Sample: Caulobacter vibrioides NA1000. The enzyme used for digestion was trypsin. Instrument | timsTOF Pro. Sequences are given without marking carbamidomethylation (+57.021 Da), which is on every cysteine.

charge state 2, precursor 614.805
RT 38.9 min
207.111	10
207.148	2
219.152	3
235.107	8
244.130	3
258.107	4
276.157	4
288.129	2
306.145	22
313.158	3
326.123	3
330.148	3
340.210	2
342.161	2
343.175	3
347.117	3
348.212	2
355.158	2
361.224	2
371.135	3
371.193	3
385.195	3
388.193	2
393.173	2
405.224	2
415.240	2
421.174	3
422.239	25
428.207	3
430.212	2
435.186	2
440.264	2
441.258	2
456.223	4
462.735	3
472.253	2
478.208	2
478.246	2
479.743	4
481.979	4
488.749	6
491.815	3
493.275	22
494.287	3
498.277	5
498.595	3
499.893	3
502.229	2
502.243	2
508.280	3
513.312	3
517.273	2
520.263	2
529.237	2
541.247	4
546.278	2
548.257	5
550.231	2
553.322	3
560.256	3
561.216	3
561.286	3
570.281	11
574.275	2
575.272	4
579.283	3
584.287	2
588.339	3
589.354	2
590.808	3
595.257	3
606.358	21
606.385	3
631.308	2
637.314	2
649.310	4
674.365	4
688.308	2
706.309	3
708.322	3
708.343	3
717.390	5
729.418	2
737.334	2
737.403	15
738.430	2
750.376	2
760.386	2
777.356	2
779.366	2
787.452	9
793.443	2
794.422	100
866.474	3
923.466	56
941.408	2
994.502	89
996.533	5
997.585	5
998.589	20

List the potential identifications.
AYAEGMLAGFAK
Est. probability: 99%
Next best: none found

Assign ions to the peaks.
207.111 is a2 | 235.107 is b2 | 258.107 is int. AEG | 306.145 is b3 | 421.174 is int. YAEG | 422.239 is y4 | 435.186 is b4 | 488.749 is y10-H2O²⁺ | 493.275 is y5 | 570.281 is y11-H2O²⁺ | 579.283 is y11²⁺ | 606.358 is y6 | 737.403 is y7 | 794.422 is y8 | 923.466 is y9 | 994.502 is y10

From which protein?
Protein ydhR (CCNA_01912, A0A0H3C7Q3), residues 65 to 76.

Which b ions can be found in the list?
b2, b3 and b4.